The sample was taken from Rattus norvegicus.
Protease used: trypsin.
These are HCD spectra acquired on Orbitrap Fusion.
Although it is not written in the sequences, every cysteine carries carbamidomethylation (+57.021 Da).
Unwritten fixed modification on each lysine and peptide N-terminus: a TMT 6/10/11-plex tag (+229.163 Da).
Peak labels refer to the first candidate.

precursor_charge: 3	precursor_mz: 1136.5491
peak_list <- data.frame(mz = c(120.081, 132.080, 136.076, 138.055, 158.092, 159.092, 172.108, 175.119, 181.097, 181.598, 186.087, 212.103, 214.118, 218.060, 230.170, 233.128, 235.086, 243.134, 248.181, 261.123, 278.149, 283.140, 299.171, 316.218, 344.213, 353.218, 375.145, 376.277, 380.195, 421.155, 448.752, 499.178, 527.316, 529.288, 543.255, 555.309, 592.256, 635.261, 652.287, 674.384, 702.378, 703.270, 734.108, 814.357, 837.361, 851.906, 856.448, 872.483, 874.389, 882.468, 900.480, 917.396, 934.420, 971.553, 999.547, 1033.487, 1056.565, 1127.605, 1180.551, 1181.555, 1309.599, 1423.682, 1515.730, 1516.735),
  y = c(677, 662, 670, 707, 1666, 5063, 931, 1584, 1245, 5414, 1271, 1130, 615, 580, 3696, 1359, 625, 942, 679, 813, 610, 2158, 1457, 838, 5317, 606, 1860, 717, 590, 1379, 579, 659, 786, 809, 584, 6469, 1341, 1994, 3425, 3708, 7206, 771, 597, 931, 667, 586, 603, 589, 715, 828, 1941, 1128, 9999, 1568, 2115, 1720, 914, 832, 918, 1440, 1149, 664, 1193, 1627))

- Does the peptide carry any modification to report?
  No, nothing to report.

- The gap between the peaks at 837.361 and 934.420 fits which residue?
  A gap of 97.059 fits proline (P), residue mass 97.053.

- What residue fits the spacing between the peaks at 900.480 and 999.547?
  Taking the difference yields 99.067, in agreement with valine (V), residue mass 99.068.

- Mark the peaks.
  175.119 is y_1; 652.287 is y_5; 837.361 is y_7; 934.420 is y_8; 1033.487 is y_9; 1180.551 is y_10; 1309.599 is y_11; 344.213 is b_1; 555.309 is b_3; 702.378 is b_4; 900.480 is b_6; 999.547 is b_7; 1056.565 is b_8; 1127.605 is b_9; 1515.730 is b_13; 158.092 is y_1-NH3; 375.145 is y_3-NH3; 635.261 is y_5-NH3; 917.396 is y_8-NH3; 882.468 is b_6-H2O; 316.218 is a_1; 527.316 is a_3; 674.384 is a_4; 872.483 is a_6; 971.553 is a_7; 186.087 is internal-NA; 212.103 is internal-PN; 214.118 is internal-VN; 218.060 is internal-CG; 233.128 is internal-PY-CO; 243.134 is internal-IE; 261.123 is internal-PY; 283.140 is internal-PGQ; 299.171 is internal-NAI; 380.195 is internal-PGQP; 421.155 is internal-PYC; 543.255 is internal-PGQPY; 120.081 is imm. F; 136.076 is imm. Y; 159.092 is imm. W; 230.170 is tag ion; 1516.735 is b_13 M+1

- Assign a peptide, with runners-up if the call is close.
  NPNFPTVGAGSEDWVNAIEFVPGQPYCGR
Est. probability: 99%

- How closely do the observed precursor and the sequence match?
  Since the calculated m/z is 1136.5487, the error works out to +0.3 ppm.

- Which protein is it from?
  RING-type E3 ubiquitin transferase (Mkrn1, A0A0G2QC40), residues 153 to 181.